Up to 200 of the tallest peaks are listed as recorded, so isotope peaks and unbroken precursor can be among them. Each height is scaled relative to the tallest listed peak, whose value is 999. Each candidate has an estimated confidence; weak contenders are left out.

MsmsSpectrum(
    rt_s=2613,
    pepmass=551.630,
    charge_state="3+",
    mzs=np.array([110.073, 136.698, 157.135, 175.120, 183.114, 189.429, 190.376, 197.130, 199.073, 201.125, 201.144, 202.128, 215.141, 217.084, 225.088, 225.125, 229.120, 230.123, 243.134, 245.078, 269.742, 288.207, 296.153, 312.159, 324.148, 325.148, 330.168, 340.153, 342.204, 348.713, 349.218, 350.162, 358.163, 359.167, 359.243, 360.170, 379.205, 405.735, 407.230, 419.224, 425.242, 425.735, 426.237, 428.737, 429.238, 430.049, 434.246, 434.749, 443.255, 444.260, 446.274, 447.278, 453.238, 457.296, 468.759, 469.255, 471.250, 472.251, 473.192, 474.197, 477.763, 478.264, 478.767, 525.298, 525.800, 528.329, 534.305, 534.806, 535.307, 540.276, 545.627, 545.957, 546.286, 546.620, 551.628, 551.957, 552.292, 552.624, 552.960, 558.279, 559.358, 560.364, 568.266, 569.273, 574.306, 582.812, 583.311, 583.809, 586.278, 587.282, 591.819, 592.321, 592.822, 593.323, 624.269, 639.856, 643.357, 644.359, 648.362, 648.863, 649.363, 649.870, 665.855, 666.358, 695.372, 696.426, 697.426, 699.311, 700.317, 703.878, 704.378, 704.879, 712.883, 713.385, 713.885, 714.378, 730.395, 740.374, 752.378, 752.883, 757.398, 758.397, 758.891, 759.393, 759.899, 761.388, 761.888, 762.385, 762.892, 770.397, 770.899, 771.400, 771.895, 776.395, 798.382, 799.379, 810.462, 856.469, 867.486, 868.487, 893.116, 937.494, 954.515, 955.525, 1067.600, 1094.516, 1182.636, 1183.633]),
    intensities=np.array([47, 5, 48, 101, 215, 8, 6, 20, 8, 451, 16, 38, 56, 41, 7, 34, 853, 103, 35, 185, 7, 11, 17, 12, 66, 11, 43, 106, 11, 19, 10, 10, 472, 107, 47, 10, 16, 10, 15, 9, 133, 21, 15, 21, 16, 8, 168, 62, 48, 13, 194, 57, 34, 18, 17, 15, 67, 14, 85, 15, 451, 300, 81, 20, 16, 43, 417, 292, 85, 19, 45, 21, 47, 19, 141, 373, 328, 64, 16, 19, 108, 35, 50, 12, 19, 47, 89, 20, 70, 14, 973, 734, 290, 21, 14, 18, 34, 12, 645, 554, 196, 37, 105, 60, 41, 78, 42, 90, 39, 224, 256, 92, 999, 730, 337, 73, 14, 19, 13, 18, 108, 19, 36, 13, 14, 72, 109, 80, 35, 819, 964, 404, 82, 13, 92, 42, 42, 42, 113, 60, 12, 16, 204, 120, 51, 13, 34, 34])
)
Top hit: LDELDLSGNHLSAIR
P(correct): 99%
Modified residues: none; Intensity explained: 87%; Protein: Leucine-rich repeat-containing protein 4C (LRRC4C, Q9HCJ2); Neutral mass: 1651.868 Da
Peak labels: y(1) +R at 175.120, y(2) +I at 288.207, y(3) +A at 359.243, y(4) +S at 446.274, y(5) +L at 559.358, y(6) +H at 696.426, y(6)(2+) at 348.713, y(7) +N at 810.462, y(7)(2+) at 405.735, y(8) +G at 867.486, y(8)(2+) at 434.246, y(9) +S at 954.515, y(9)(2+) at 477.763, y(10) +L at 1067.600, y(10)(2+) at 534.305, y(11) +D at 1182.636, y(11)(2+) at 591.819, y(12)(2+) +L at 648.362, y(13)(2+) +E at 712.883, y(14)(2+) +D at 770.397, b(2) +LD at 229.120, b(3) +E at 358.163, b(4) +L at 471.250, b(5) +D at 586.278, b(10) at 1094.516, y(8)-H2O(2+) at 425.242, y(8)-NH3(2+) at 425.735, y(9)-NH3 at 937.494, y(9)-H2O(2+) at 468.759, y(10)-H2O(2+) at 525.298, y(11)-H2O(2+) at 582.812, y(11)-NH3(2+) at 583.311, y(12)-NH3(2+) at 639.856, y(13)-H2O(2+) at 703.878, y(13)-NH3(2+) at 704.378, y(14)-H2O(2+) at 761.388, y(14)-NH3(2+) at 761.888, b(3)-H2O at 340.153, b(4)-H2O at 453.238, b(5)-H2O at 568.266, a(2) at 201.125, a(3) at 330.168, a(4) at 443.255, a(5) at 558.279, precursor-H2O(3+) at 545.627, precursor(3+) at 551.628, int. EL-CO at 215.141, int. DE-CO at 217.084, int. EL-H2O at 225.125, int. EL at 243.134, int. DE at 245.078, int. LDL at 342.204, int. LDLS at 429.238, int. DELD at 473.192, imm H at 110.073, a(2)+i at 202.128, b(2)+i at 230.123, b(3)+i at 359.167, b(3)+2i at 360.170, y(8)-NH3(2+)+i at 426.237, y(8)(2+)+i at 434.749, a(4)+i at 444.260, y(4)+i at 447.278, b(4)+i at 472.251, int. DELD+i at 474.197, y(9)(2+)+i at 478.264, y(9)(2+)+2i at 478.767, y(10)-H2O(2+)+i at 525.800, y(10)(2+)+i at 534.806, y(10)(2+)+2i at 535.307, precursor-H2O(3+)+i at 545.957, y(5)+i at 560.364, b(5)-H2O+i at 569.273, y(11)-NH3(2+)+i at 583.809, b(5)+i at 587.282, y(11)(2+)+i at 592.321, y(11)(2+)+2i at 592.822, y(11)(2+)+3i at 593.323, y(12)(2+)+i at 648.863, y(12)(2+)+2i at 649.363, y(12)(2+)+3i at 649.870, y(6)+i at 697.426, y(13)-NH3(2+)+i at 704.879, y(13)(2+)+i at 713.385, y(13)(2+)+2i at 713.885, y(14)-NH3(2+)+i at 762.385, y(14)-NH3(2+)+2i at 762.892, y(14)(2+)+i at 770.899, y(14)(2+)+2i at 771.400, y(14)(2+)+3i at 771.895, y(8)+i at 868.487, y(9)+i at 955.525, y(11)+i at 1183.633

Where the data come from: The sample comes from Homo sapiens. Enzyme: trypsin. Which fragmentation method? HCD.